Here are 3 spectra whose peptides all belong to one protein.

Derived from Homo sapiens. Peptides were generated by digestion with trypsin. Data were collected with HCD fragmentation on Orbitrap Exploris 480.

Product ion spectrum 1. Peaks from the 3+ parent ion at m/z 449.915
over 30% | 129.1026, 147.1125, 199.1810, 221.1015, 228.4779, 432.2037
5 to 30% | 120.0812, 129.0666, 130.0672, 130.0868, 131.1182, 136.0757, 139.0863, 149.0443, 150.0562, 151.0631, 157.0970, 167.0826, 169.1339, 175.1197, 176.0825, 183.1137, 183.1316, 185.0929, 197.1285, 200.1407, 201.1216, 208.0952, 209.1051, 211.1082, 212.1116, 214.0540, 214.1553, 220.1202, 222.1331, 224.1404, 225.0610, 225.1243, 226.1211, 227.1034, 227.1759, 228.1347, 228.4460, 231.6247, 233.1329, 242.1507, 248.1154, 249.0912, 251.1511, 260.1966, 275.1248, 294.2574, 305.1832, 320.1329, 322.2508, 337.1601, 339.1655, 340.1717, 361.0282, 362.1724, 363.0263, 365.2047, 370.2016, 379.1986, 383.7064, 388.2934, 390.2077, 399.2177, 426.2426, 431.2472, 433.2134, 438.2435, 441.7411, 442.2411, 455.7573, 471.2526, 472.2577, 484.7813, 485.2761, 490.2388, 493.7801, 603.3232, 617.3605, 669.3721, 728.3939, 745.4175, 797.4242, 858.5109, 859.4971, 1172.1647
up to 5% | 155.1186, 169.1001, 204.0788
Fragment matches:
  129.10 y1-18
  130.09 y1-17
  147.11 y1
  185.09 b2-64
  249.09 b2
  260.20 y2
  362.17 b3
  388.29 y3
  484.78 y8-18(2+)
  485.28 y8-17(2+)
  490.24 b4
  493.78 y8(2+)
  603.32 b5
  617.36 y5
  728.39 y6-17
  745.42 y6
  858.51 y7
Leading candidate: TM(ox)IQLQNDKLK
Assignment confidence: 99%
Also possible: n/a

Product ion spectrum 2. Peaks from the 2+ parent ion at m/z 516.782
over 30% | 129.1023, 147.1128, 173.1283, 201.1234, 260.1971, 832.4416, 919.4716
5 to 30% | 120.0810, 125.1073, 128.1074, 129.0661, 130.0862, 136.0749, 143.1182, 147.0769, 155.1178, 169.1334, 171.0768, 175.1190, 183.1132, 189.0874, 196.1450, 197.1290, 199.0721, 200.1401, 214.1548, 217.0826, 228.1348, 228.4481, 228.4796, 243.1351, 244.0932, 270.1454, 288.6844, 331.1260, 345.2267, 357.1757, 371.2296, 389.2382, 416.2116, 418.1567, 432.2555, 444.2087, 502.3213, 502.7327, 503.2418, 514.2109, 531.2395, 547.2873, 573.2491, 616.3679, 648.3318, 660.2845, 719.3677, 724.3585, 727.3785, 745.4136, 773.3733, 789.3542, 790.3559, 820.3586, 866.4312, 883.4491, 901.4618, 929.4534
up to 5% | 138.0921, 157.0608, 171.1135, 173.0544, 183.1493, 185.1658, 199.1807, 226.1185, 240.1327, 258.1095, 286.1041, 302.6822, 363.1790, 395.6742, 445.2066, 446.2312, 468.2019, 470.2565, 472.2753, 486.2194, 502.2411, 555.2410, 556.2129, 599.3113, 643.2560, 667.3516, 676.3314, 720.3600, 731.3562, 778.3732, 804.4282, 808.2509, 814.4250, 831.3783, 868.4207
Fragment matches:
  129.10 y1-18
  130.09 y1-17
  147.11 y1
  173.13 a2
  183.11 b2-18
  189.09 internal SE-28
  199.07 internal SE-18
  200.14 internal NI-28
  201.12 b2
  217.08 internal SE
  228.13 internal NI
  243.14 internal IE
  244.09 internal EN
  260.20 y2
  270.15 b3-18
  331.13 internal SEN
  357.18 internal ENI
  371.23 y3-18
  389.24 y3
  418.16 internal SSEN
  444.21 internal SENI
  486.22 internal ENIE
  502.32 y4
  514.21 b5-17
  531.24 b5
  616.37 y5
  745.41 y6
  773.37 b7
  814.43 y7-18
  832.44 y7
  901.46 y8-18
  919.47 y8
Leading candidate: LSSENIELK
Assignment confidence: 99%
Also possible: n/a
Another precursor seems to contribute: HGKAPILIATDVASR (3+), giving y1 175.12, y4 432.26, y5 547.29, y6 648.33, y7 719.37

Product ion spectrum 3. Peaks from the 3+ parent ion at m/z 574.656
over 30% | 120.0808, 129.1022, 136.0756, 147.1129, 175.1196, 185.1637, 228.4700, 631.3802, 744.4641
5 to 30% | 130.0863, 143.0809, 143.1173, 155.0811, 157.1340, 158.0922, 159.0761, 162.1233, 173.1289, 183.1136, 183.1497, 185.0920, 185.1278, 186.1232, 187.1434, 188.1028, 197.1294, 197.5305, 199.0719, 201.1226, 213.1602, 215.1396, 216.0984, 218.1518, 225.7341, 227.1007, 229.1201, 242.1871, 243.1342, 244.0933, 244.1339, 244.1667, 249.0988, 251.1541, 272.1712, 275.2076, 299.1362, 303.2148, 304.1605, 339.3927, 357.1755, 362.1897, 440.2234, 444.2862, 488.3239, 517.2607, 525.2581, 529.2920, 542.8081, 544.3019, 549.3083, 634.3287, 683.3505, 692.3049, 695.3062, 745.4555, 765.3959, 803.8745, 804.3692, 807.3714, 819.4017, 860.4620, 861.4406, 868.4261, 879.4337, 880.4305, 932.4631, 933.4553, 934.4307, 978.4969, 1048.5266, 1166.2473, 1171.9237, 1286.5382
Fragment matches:
  129.10 y1-18
  130.09 y1-17
  147.11 y1
  157.13 a2
  185.13 b2
  275.21 y2
  440.22 b8(2+)
  549.31 b5
  631.38 y5
  744.46 y6
  765.40 b7
  879.43 b8
  880.43 b8 iso1
  978.50 b9
Leading candidate: AIVHQTDNVIDQLKK
Assignment confidence: 99%
Also possible: n/a

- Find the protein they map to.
  Centrosomal protein of 290 kDa (CEP290, O15078).